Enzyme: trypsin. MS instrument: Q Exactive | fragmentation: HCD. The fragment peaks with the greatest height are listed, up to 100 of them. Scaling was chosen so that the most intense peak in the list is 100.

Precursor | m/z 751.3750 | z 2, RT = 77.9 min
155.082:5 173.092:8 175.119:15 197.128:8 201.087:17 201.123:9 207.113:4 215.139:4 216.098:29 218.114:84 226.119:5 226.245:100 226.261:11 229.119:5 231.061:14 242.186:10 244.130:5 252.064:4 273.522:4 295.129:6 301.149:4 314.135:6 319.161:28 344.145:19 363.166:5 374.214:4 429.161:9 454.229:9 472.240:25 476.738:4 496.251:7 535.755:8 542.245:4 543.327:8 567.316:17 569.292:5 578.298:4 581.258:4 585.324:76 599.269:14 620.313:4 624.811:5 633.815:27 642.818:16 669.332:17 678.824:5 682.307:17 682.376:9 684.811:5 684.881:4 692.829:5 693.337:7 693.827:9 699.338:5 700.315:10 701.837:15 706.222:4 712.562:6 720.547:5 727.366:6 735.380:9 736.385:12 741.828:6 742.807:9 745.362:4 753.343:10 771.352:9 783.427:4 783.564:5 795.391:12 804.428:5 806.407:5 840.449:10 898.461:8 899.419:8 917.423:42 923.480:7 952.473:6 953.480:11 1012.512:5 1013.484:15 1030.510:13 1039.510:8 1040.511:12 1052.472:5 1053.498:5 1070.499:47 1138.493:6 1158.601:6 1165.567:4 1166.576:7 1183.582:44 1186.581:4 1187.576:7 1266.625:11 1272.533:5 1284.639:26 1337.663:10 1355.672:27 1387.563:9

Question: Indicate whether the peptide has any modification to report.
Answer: No, there is none to report.

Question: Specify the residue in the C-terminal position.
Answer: Residue: glutamine (Q).

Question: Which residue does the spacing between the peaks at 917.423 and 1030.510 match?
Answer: The distance between the peaks is 113.087, which fits the residue mass of leucine or isoleucine (L/I), 113.084.

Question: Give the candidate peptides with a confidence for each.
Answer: DDLKLPTDDGLTAQ
Reliability: very strong

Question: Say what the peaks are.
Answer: 155.082 internal TA-H2O, 173.092 internal TA, 197.128 internal LT-H2O, 201.087 y2-NH3, 201.123 internal DL-CO, 215.139 internal LT, 218.114 y2, 229.119 internal DL, 231.061 b2, 242.186 internal LK, 301.149 y3-H2O, 314.135 internal PTD, 319.161 y3, 344.145 b3, 429.161 internal PTDD, 454.229 b4-H2O, 472.240 b4, 535.755 b10++, 567.316 b5-H2O, 585.324 b5, 599.269 internal PTDDGL, 633.815 b12-H2O++, 642.818 b12++, 669.332 b13-H2O++, 682.376 b6, 783.427 b7, 898.461 b8, 899.419 y9-H2O, 917.423 y9, 1013.484 b9, 1030.510 y10, 1070.499 b10, 1158.601 y11, 1165.567 b11-H2O, 1183.582 b11, 1266.625 b12-H2O, 1284.639 b12, 1337.663 b13-H2O, 1355.672 b13